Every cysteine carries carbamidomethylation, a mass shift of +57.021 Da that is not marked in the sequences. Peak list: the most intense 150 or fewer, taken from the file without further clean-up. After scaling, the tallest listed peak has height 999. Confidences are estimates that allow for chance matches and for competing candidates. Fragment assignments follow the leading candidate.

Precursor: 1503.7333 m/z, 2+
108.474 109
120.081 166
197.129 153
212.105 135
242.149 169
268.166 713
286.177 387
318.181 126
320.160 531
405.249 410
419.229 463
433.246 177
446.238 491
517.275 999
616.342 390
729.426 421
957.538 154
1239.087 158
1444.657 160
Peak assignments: 242.149 is y2 | 446.238 is y4 | 517.275 is y5 | 616.342 is y6 | 729.426 is y7 | 957.538 is y9 | 286.177 is b3 | 433.246 is b4 | 197.129 is b2-H2O | 268.166 is b3-H2O | 405.249 is a4 | 212.105 is internal PN | 318.181 is internal AFV | 320.160 is internal TAF | 419.229 is internal TAFV | 120.081 is imm(F)
Shortlist: {"ITAFVPNDGCLNFIEENDEVLVAGFGR[Label:13C(6)15N(4)]": 0.90}
Error: +1.7 ppm
Bond coverage: 8 of 26
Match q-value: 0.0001
Protein: Small ribosomal subunit protein uS12 (RPS23, P62266)
Taxon: Homo sapiens
Order not shown by the fragments: I1-A3, V5-D18, E19-V20, G24-F25, G26-R27

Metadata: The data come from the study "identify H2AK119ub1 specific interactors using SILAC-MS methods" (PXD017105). The sample is from Homo sapiens. Experimental condition: strain: HEK293T; material: nuclear extract pull-down; extract: mononucleosome pull-down, in-gel digest; bait: H2AK119ub1 mononucleosome and unmodified H2A mononucleosome mixed. Digestion enzyme: trypsin. Instrument and fragmentation method: Q Exactive, HCD.